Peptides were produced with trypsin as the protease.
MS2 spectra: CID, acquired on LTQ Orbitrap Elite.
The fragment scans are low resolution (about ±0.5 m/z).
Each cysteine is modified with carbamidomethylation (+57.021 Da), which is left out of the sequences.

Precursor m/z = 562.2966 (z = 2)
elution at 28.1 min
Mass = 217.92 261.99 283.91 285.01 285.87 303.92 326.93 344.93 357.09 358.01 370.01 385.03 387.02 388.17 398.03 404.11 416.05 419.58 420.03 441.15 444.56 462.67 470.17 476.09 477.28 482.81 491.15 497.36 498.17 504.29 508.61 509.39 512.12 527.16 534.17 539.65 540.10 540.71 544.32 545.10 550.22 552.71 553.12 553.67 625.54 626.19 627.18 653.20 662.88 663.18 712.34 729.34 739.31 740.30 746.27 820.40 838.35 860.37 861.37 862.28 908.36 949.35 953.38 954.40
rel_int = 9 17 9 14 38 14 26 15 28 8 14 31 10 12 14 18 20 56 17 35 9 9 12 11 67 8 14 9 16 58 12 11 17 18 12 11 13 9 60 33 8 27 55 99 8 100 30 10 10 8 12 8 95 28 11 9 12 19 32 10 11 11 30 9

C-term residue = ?
Arginine [R].

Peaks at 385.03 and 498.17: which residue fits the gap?
Delta = 113.14; match: leucine or isoleucine (L/I) (residue mass 113.08).

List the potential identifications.
1) GLDVINAHER (99%)

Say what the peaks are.
303.92: y2
441.15: y3
512.12: y4
626.19: y5
739.31: y6
838.35: y7
419.58: y7^2+
953.38: y8
477.28: y8^2+
385.03: b4
498.17: b5
820.40: b8
949.35: b9
357.09: a4
553.67: prec-H2O^2+
627.18: y5 13C
740.30: y6 13C
954.40: y8 13C

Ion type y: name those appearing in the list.
y2, y3, y4, y5, y6, y7 and y8.

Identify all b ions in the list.
b4, b5, b8 and b9.

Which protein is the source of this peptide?
L-iditol 2-dehydrogenase (A4U53_30125, A0A179BEY5, Rhizobium leguminosarum), residues 262 to 271 (other genes whose proteins hold it: 6).

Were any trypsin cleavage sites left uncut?
Missed sites: 0.